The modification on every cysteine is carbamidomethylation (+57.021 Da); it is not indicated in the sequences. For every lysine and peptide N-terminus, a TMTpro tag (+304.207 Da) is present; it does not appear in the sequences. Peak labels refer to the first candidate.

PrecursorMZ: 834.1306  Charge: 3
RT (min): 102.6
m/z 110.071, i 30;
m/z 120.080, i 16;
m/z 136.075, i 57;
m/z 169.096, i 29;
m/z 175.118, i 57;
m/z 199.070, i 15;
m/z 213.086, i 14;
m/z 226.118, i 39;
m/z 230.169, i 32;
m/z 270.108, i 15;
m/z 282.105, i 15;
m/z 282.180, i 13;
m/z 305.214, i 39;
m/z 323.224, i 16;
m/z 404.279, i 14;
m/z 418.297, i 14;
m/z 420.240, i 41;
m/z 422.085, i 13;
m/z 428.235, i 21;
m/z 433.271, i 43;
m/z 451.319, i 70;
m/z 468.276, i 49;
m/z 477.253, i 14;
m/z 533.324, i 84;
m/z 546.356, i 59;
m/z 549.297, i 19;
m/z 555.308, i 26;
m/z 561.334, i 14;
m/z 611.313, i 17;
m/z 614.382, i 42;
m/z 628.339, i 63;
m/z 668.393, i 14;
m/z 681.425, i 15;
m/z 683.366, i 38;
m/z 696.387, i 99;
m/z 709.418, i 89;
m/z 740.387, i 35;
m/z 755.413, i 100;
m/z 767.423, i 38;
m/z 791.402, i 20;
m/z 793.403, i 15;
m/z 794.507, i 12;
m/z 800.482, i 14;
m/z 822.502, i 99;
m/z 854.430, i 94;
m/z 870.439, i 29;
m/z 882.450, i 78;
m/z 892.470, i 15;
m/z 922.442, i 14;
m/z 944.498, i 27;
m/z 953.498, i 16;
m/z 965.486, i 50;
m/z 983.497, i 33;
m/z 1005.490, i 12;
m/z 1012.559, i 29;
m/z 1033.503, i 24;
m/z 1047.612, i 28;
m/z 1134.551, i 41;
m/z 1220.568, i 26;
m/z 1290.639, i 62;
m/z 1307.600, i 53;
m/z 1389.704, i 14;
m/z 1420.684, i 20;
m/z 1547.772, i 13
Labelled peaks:
136.075: imm Y
282.180: int(PAL)
305.214: tag ion
433.271: b(1)
451.319: y(1)
546.356: b(2)
614.382: y(2)
681.425: a(3)
709.418: b(3)
794.507: a(4)
800.482: y(4)
822.502: b(4)
1012.559: y(6)
1047.612: b(6)
Best match: QIYLPQPALCPDSVYK
Certainty: near certain, 99%
Modifications: only the fixed ones | Chemical formula: C103[13C]14H184N22[15N]4O31S | Calculated mass: 2499.3693 Da | Precursor mass error: +0.3 ppm | Intensity explained: 27% | Protein match: Discoidin domain-containing receptor 2 (Ddr2, Q62371) | Residues: 810-825 | Measured neutral mass: 2499.370 Da | Order not fixed by the main ion series: P5-Q6, P7-C10, P11-D12, S13-V14

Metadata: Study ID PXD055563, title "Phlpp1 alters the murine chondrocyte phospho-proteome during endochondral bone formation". Sample from Mus musculus. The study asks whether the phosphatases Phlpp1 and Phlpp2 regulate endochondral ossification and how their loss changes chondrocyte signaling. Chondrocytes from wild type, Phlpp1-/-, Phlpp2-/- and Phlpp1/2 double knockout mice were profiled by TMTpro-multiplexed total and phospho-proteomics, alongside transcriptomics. Recorded for this sample: material: chondrocytes; extract: total protein (unenriched); fraction: 01. Enzyme used for proteolysis: trypsin. The measurements were made on Orbitrap Fusion Lumos.